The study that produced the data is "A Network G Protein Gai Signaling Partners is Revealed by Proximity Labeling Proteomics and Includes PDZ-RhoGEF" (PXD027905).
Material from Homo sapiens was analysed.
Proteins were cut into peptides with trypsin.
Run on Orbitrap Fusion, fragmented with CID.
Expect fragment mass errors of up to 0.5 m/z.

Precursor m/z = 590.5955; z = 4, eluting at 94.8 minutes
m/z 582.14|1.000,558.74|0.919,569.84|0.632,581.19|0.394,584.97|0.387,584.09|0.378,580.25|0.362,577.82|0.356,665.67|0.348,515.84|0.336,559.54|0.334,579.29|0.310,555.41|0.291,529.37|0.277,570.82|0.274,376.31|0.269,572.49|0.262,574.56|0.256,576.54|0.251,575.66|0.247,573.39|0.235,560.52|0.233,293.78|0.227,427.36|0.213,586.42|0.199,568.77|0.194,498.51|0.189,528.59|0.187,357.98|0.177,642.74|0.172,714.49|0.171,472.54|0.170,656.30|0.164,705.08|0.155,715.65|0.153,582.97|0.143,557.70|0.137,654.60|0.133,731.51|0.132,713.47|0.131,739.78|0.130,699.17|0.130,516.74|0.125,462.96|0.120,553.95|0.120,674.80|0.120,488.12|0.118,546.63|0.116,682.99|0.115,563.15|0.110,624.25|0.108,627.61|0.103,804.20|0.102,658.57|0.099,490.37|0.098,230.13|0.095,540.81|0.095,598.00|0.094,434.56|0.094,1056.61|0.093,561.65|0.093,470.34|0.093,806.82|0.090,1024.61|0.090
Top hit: (+229.16)-NNPPTLEGNYSK(+229.16)PLK(+229.16), probability 90%
Calculated monoisotopic mass: 2358.3516 Da | Error: +0.6 ppm | Explained intensity: 17% | Bonds covered: 8 of 14 | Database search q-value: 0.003 | Protein match: Serine/threonine-protein kinase 24 (STK24, Q9Y6E0) | Residues: 246-260 | Protein's organism: Homo sapiens | Measured neutral mass: 2358.353 Da
Marked peaks: 584.09 (b9^2), 665.67 (b10^2), 515.84 (y5^2), 555.41 (b3), 376.31 (y1), 586.42 (y3), 498.51 (b7^2), 654.60 (y7^2), 682.99 (y8^2), 804.20 (y10^2)